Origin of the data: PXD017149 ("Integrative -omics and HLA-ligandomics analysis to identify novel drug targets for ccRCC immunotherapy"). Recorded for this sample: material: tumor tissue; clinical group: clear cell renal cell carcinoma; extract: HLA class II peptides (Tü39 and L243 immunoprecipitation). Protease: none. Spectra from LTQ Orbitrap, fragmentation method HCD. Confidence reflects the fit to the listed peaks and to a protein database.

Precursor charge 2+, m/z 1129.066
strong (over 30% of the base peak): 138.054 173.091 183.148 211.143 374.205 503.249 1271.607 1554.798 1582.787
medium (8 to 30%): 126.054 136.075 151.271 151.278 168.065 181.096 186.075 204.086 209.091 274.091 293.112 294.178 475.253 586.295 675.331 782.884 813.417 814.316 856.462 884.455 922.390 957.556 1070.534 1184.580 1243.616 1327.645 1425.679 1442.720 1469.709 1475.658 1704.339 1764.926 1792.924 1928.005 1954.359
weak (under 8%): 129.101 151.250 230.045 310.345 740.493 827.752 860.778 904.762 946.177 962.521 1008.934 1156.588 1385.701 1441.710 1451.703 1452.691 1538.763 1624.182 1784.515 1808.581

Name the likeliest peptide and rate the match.
VNESRINAWNSPTLPIYEPG
Confidence: 0.99

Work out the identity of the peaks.
173.091 is y2; 675.331 is y6; 586.295 is b5; 813.417 is b7; 884.455 is b8; 1070.534 is b9; 1184.580 is b10; 1271.607 is b11; 1469.709 is b13; 1582.787 is b14; 1792.924 is b16; 1451.703 is b13-H2O; 1452.691 is b13-NH3; 856.462 is a8; 1156.588 is a10; 1243.616 is a11; 1441.710 is a13; 1554.798 is a14; 1764.926 is a16; 374.205 is int. PIY; 503.249 is int. PIYE; 136.075 is imm Y; 1442.720 is a13 isotope

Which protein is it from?
UDP-glucose 6-dehydrogenase (UGDH, O60701), residues 37 to 56.

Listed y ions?
y2 and y6.

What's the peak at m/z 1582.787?
The peak at m/z 1582.787 is the ion b14, which here means the first 14 residues (VNESRINAWNSPTL), charge 1+.

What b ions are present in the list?
b5, b7, b8, b9, b10, b11, b13, b14 and b16.